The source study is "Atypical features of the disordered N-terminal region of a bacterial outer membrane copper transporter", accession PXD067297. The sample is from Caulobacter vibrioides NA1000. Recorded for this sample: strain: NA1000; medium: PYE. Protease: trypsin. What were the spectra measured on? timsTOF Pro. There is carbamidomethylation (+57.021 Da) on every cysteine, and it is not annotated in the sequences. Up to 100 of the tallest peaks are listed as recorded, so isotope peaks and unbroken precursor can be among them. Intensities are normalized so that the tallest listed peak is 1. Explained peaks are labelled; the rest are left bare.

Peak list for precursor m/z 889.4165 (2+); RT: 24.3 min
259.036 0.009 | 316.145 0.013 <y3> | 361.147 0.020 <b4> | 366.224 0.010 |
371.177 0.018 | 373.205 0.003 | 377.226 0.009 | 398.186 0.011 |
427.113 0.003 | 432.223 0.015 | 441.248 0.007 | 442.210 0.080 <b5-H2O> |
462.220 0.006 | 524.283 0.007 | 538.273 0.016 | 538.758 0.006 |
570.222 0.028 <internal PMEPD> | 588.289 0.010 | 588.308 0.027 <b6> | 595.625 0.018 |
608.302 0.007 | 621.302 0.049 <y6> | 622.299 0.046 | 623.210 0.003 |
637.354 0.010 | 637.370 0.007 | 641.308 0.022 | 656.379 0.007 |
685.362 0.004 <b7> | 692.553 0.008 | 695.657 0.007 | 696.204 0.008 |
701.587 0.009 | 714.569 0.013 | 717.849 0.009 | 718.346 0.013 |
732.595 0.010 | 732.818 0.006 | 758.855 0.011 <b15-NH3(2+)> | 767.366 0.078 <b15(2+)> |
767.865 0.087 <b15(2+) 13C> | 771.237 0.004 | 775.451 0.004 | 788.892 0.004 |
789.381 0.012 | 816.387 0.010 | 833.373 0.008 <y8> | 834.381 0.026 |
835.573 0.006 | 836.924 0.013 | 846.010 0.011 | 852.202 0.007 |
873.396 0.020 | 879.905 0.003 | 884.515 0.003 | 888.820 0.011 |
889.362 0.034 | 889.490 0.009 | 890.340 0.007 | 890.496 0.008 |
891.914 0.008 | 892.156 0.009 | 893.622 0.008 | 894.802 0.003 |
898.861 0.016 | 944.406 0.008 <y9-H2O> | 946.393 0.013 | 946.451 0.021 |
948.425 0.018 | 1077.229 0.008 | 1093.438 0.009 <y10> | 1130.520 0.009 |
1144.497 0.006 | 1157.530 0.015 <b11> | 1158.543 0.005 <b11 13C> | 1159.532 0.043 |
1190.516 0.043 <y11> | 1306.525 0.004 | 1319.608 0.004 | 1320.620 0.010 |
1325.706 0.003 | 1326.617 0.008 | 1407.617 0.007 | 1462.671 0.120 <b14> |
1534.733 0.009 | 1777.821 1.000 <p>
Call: AMASVKPMEPDPAHAPE
Confidence in the match: fair
Measured neutral mass: 1776.818 Da